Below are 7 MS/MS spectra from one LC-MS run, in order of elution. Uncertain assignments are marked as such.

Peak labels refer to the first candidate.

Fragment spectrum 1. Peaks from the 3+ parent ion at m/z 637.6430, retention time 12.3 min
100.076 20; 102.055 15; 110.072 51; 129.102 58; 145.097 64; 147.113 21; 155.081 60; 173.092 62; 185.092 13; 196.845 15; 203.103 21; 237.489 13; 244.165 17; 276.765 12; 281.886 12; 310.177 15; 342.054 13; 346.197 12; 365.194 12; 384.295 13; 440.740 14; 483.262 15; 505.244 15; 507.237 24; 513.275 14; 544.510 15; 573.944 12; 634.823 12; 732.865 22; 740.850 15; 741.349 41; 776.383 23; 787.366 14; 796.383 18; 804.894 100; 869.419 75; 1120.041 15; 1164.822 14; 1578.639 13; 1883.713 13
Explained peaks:
y1: 147.113
y2: 310.177
y15++: 732.865
y16++: 776.383
y17++: 804.894
y18++: 869.419
b2: 173.092
y1-H2O: 129.102
y17-NH3++: 796.383
b2-H2O: 155.081
a2: 145.097
immonium E: 102.055
Match: ATEGSGSVRGGGGGNAREYK isolated at M+1 - high
Molecular formula: C76H124N28O30
Organism: Mus musculus
Measured neutral mass: 1909.907 Da (M+1 peak)
Residues the ladder does not order: A1-T2, G6-E18

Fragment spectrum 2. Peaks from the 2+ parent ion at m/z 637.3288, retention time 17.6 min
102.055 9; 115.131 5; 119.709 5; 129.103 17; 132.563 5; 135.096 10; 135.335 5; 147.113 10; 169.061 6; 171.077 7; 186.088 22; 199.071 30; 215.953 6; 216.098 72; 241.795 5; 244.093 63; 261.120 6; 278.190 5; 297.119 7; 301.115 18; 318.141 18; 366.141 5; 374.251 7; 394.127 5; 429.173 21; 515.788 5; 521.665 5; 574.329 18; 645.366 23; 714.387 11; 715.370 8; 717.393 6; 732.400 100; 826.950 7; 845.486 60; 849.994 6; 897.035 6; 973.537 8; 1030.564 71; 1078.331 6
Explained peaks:
y1: 147.113
y3: 374.251
y5: 574.329
y6: 645.366
y7: 732.400
y8: 845.486
y9: 973.537
y10: 1030.564
y10++: 515.788
b2: 244.093
b3: 301.115
b4: 429.173
y1-H2O: 129.103
y7-H2O: 714.387
y7-NH3: 715.370
a2: 216.098
internal-GQ: 186.088
immonium E: 102.055
Match: [Carbamidomethyl]-GEGQLSAAERAK - moderate / GE[Carbamidomethyl]GQLSAAERAK - very low
Measured neutral mass: 1272.643 Da

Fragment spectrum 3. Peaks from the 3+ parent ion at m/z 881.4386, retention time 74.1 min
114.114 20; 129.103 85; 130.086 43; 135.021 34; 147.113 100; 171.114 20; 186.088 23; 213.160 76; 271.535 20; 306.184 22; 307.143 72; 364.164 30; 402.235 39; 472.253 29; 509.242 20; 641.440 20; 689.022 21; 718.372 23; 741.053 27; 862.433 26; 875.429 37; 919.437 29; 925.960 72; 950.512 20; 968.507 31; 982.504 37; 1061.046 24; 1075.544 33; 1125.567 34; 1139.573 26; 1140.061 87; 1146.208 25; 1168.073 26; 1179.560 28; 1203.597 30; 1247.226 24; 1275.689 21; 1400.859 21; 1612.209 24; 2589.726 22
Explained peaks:
y1: 147.113
y2: 307.143
y3: 364.164
y9: 919.437
b4: 472.253
b18++: 925.960
b19++: 982.504
b22++: 1139.573
b23++: 1168.073
y1-H2O: 129.103
y1-NH3: 130.086
b11-NH3: 1203.597
prec-NH3+++: 875.429
Match: VTRDARTYSIGVC[Carbamidomethyl]TAAAGLGQEGC[Carbamidomethyl]K isolated at M+1 - high
Molecular formula: C108H181N35O38S2
Organism: Mus musculus
Measured neutral mass: 2641.294 Da (M+1 peak)
Residues the ladder does not order: V1-D4, A5-A16, A17-G18, G20-E22

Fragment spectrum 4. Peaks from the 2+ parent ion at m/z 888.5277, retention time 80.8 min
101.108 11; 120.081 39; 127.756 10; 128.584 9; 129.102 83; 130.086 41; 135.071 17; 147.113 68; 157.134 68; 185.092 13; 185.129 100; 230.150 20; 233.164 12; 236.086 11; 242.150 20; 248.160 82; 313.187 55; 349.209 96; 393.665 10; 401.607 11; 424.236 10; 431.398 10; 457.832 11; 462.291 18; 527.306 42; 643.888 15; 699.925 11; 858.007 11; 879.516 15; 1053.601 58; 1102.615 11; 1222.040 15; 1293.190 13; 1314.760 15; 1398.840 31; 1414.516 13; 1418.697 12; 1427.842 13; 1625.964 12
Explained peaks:
y1: 147.113
y2: 248.160
y3: 349.209
y4: 462.291
b2: 185.129
b4: 313.187
b10: 1053.601
b10++: 527.306
y1-H2O: 129.102
y1-NH3: 130.086
y2-H2O: 230.150
a2: 157.134
prec-NH3++: 879.516
internal-AGL: 242.150
immonium K: 101.108
immonium F: 120.081
Match: IAAGLVKREDIFLTTK isolated at M+1 - high
Molecular formula: C81H139N21O23
Organism: Mus musculus
Measured neutral mass: 1775.041 Da (M+1 peak)
Residues the ladder does not order: I1-A2, A3-G4, L5-D10, I11-F12

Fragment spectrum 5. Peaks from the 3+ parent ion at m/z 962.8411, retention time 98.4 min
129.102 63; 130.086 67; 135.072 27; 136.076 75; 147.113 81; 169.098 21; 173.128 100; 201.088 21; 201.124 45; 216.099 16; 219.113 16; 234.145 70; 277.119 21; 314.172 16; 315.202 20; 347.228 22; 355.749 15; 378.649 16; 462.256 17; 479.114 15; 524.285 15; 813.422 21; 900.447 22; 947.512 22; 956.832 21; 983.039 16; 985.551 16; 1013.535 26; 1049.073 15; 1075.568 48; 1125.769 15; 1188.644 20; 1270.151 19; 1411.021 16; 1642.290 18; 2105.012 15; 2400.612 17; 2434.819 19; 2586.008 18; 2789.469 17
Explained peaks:
y1: 147.113
y2: 234.145
y3: 347.228
y4: 462.256
y8: 947.512
y9: 1075.568
y10: 1188.644
b2: 201.088
b3: 314.172
b8: 813.422
b9: 900.447
b10: 1013.535
b23++: 1270.151
y1-H2O: 129.102
y1-NH3: 130.086
b5-NH3: 524.285
prec-NH3+++: 956.832
internal-SL-CO: 173.128
internal-SL: 201.124
internal-TN: 216.099
Match: AEIARSNASLTNNQNLIQSLREDLSK isolated at M+1 - high
Molecular formula: C119H205N39O44
Organism: Mus musculus
Measured neutral mass: 2885.501 Da (M+1 peak)
Residues the ladder does not order: A1-E2, A4-A8, T11-L16, S19-E22

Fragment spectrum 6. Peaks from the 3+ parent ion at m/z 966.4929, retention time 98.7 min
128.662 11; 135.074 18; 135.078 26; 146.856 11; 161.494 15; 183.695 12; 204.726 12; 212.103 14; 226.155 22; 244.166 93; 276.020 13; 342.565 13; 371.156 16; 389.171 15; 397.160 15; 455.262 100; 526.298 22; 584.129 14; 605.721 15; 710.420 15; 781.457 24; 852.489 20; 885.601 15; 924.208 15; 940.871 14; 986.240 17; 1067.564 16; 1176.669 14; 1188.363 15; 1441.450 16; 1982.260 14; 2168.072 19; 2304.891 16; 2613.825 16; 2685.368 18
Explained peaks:
y2: 244.166
y4: 455.262
y5: 526.298
y7: 710.420
y8: 781.457
y9: 852.489
b4: 389.171
y2-H2O: 226.155
b4-H2O: 371.156
internal-PN: 212.103
Match: ESTASVVARTEQIVNEDSQAAALAPNPK isolated at M+1 - high
Molecular formula: C121H202N36O46
Organism: Mus musculus
Measured neutral mass: 2896.457 Da (M+1 peak)
Residues the ladder does not order: E1-A4, S5-Q19, A22-L23, P25-N26, P27-K28

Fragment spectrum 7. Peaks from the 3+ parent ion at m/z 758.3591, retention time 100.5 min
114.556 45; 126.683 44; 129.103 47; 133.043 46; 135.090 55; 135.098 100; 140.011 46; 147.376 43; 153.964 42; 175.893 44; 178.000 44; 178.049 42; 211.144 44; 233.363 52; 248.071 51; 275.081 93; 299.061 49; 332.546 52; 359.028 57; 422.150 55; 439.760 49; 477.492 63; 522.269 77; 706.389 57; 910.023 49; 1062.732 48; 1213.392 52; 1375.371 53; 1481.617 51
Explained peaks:
y4: 522.269
y6: 706.389
b2: 275.081
b3: 422.150
y1-H2O: 129.103
a1: 133.043
Match: C[Carbamidomethyl]NFLSNC[Carbamidomethyl]EPLMTVLASC[Carbamidomethyl]KK isolated at M+1 - low
Measured neutral mass: 2272.055 Da (M+1 peak)

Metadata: Sample from Mus musculus. Recorded for this sample: fraction: SAX fraction pH 11. The protease used was trypsin. Fragmentation by HCD.